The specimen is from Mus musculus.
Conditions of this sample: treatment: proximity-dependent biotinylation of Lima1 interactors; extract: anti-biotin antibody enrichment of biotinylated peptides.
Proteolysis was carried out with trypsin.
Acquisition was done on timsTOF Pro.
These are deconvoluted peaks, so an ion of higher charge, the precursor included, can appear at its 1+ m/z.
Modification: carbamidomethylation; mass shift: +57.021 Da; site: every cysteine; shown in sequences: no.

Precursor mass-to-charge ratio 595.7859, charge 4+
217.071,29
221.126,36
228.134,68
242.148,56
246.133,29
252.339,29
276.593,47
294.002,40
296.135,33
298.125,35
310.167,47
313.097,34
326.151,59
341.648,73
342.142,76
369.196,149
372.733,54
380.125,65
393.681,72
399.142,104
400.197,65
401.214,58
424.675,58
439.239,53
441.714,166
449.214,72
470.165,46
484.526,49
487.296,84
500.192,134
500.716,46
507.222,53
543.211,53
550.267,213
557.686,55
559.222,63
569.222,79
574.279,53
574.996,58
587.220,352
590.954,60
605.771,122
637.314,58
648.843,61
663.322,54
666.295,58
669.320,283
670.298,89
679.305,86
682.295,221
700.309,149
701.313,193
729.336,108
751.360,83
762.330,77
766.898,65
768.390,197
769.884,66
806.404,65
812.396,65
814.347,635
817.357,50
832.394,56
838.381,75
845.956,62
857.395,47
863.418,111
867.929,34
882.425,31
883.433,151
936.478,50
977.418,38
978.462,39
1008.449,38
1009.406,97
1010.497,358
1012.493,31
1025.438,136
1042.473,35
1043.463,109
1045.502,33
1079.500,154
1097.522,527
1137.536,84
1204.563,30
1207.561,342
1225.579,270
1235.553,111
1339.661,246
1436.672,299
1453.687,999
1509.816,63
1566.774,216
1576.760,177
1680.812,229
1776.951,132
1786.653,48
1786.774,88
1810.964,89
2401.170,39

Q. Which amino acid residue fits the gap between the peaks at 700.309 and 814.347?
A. The step is 114.038; asparagine (N) has residue mass 114.043 and matches it.

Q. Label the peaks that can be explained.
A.
369.20: y3 +HGR
669.32: y5 +YH
768.39: y6 +V
882.43: y7 +N
441.71: y7++
1010.50: y8 +Q
1097.52: y9 +S
1225.58: y10 +Q
1453.69: y12 +DL
1566.77: y13 +L
1680.81: y14 +N
399.14: b3 +NHM(+15.99)
500.19: b4 +T
587.22: b5 +S
700.31: b6 +L
814.35: b7 +N
1042.47: b9 +LD
751.36: y6-NH3
1079.50: y9-H2O
1207.56: y10-H2O
1436.67: y12-NH3
832.39: y14-NH3++
569.22: b5-H2O
682.30: b6-H2O
341.65: b6-H2O++
342.14: b6-NH3++
978.46: b9-CH4SO
1025.44: b9-NH3
1137.54: b10-H2O
228.13: LN internal
242.15: LQ internal
400.20: VYH internal

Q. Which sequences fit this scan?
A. {"NHM(+15.99)TSLNLDLQSQNVYHHGR": "98%"}

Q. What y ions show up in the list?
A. y3, y5, y6, y7, y8, y9, y10, y12, y13 and y14.

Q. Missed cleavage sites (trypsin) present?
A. No.